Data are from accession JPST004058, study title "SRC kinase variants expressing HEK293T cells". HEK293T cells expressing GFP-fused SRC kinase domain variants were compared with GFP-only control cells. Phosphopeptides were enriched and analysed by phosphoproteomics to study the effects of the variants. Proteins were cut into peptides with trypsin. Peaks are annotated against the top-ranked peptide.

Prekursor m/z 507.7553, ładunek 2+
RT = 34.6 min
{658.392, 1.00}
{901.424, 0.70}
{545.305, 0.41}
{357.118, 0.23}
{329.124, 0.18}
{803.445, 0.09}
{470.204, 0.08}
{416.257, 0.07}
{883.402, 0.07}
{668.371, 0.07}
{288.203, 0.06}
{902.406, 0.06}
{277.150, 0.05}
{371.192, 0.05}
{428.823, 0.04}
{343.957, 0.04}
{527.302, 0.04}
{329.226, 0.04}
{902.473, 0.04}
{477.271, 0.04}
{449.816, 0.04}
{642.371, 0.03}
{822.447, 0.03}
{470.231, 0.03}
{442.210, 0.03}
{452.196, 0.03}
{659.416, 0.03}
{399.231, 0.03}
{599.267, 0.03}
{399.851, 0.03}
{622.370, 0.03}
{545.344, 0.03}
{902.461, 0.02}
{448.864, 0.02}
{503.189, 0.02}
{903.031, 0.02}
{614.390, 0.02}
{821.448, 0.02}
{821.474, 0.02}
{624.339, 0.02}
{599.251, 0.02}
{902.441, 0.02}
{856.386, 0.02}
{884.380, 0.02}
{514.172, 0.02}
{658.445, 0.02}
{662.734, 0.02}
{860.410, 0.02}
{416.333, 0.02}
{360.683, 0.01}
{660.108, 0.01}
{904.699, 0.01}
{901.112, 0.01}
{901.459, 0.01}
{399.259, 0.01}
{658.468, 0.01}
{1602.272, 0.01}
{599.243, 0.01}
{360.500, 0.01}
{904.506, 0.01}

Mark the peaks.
{"y2": 288.203, "a2": 329.124, "b2": 357.118, "int(LEQ)": 371.192, "y3-NH3": 399.231, "y3": 416.257, "a3": 442.210, "b3-H2O": 452.196, "b3": 470.204, "y4-H2O": 527.302, "y4": 545.305, "b4": 599.251, "y5": 658.392, "y6-H2O": 883.402, "y6-NH3": 884.380, "y6": 901.424}

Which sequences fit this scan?
LY(+79.97)LEQLR [99%]

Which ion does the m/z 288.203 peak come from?
m/z 288.203 is identified as y2, representing the last 2 residues (LR), charge 1+.

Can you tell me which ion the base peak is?
The signal at m/z 658.392 is annotated y5: the last 5 residues (LEQLR), charge 1+.

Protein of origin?
U3 small nucleolar RNA-interacting protein 2 (RRP9, O43818), residues 85 to 91.

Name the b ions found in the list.
b2, b3 and b4.